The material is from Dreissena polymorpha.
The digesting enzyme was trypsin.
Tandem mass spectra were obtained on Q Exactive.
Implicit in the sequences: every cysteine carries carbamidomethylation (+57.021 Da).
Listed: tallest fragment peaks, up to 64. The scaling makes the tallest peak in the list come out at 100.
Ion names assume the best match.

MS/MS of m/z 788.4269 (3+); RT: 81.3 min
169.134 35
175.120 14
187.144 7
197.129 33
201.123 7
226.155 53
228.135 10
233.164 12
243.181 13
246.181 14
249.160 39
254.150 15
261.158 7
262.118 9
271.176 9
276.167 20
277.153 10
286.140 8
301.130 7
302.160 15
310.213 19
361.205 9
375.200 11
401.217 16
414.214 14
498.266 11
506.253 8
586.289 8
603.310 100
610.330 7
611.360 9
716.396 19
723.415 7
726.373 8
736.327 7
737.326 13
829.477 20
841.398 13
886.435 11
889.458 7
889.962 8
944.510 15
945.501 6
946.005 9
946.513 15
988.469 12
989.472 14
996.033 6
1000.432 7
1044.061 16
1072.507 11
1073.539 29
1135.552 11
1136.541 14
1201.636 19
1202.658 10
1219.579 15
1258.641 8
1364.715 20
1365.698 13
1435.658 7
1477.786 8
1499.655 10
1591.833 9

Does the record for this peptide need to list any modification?
Modifications to report: none.

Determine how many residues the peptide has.
19 amino acid residues.

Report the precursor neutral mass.
A neutral mass of 2362.259 Da follows from (m/z − 1.00728) × 3.

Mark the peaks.
int. PV-CO	169.13
y1	175.12
int. PV	197.13
int. NL	228.14
a2	249.16
y2	276.17
b2	277.15
int. WN	301.13
y5²⁺	302.16
int. PVL	310.21
int. LWN	414.21
y4	506.25
y5-NH3	586.29
y5	603.31
y6	716.40
int. PVLWNL	723.42
y7	829.48
y14²⁺	889.46
y14²⁺+i	889.96
y8	944.51
y15²⁺	946.01
y15²⁺+i	946.51
y17²⁺	1044.06
y9	1073.54
y10	1201.64
y11	1364.72
y12	1477.79
y13	1591.83

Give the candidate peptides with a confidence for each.
IYPVLWNLYKEDLLPTETR
How sure: 99%

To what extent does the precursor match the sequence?
A theoretical m/z of 788.4264 puts the error at +0.7 ppm.

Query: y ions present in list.
y1, y2, y4, y5, y6, y7, y8, y9, y10, y11, y12, y13, y14, y15 and y17.